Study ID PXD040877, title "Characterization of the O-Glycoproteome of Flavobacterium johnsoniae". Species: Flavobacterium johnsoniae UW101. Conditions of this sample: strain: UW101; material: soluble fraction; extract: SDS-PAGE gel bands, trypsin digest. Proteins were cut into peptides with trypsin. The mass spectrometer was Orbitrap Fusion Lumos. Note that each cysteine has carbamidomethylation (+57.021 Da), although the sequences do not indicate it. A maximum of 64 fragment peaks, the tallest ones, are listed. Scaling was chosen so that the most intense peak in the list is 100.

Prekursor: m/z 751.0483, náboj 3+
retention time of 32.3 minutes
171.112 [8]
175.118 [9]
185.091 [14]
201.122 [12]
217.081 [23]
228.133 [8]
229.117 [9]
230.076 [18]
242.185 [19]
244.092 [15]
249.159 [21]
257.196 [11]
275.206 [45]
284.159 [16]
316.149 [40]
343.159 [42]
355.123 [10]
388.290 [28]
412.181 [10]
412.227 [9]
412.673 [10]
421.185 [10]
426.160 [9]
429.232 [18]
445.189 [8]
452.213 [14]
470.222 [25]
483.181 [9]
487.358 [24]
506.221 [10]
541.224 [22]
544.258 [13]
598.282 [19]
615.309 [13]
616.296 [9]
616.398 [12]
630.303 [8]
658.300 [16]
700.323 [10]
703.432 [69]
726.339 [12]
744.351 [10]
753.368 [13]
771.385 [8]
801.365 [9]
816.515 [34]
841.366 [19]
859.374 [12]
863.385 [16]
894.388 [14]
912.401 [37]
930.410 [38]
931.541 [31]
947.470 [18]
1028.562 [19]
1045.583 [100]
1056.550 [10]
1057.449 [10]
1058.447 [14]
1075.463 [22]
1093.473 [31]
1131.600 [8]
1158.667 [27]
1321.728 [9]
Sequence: ETKEQQDAYINDISEVIKK - 99%
Elemental formula: C97H159N25O36; Share of listed intensity explained: 72%; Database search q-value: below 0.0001; Protein: (P)ppGpp synthetase I, SpoT/RelA (Fjoh_2223, A5FHR5); Position in protein: 218-236; Measured neutral mass: 2250.123 Da; Residues the ladder does not order: E1-Q5
Identified fragments: 1045.583 y9, 703.432 y6, 275.206 y2, 343.159 internal IND, 316.149 internal DIS, 930.410 b8, 912.401 b8-H2O, 816.515 y7, 931.541 y8, 1093.473 b9, 388.290 y3, 1158.667 y10, 470.222 b4-H2O, 487.358 y4, 217.081 internal SE, 1075.463 b9-H2O, 242.185 internal IK, 841.366 b7-H2O, 598.282 b5-H2O, 1028.562 y9-NH3, 230.076 internal ND, 429.232 internal ISEV, 244.092 internal QD, 201.122 internal IS, 859.374 b7, 616.398 y5, 726.339 b6-H2O, 257.196 y2-H2O, 744.351 b6, 421.185 b7-H2O^2, 506.221 internal YIND, 229.117 internal DI, 1321.728 y11, 616.296 b5, 228.133 internal IN, 445.189 internal DISE